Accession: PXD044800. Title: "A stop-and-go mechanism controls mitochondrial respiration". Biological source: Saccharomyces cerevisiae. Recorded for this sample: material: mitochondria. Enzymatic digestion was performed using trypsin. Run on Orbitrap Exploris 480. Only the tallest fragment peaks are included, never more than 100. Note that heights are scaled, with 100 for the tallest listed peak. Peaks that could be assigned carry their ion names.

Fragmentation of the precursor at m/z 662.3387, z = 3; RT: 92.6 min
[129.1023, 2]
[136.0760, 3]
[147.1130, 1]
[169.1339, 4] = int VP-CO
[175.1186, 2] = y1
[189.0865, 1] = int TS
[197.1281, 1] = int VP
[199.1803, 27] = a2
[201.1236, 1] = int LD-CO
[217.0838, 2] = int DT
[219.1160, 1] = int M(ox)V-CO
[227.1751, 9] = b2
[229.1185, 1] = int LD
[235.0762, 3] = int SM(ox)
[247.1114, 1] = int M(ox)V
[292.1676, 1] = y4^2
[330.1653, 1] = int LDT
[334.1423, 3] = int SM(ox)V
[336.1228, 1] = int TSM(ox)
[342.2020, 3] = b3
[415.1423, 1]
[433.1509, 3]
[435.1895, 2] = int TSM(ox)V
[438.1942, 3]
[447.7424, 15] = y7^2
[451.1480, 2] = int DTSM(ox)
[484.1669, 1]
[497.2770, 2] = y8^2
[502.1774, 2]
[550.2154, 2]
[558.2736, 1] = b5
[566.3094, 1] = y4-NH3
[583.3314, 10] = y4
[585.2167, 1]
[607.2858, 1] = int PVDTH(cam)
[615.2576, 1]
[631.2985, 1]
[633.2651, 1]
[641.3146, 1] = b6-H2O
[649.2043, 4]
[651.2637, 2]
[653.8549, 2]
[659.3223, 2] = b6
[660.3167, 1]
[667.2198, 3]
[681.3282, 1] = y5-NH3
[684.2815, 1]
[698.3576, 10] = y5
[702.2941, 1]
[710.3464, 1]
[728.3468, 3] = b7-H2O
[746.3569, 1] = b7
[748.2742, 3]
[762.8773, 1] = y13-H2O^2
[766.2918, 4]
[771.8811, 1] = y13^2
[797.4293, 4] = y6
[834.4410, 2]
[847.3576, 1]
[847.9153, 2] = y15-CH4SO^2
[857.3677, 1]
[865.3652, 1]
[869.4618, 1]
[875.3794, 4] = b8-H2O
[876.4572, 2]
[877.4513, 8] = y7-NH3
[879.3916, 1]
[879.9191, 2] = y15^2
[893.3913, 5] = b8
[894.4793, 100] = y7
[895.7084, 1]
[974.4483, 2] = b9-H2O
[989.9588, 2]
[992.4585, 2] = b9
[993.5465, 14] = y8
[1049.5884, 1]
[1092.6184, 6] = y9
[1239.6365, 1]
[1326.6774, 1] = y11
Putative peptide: LLDTDTSM(ox)VVPVDTH(cam)IR, 0.70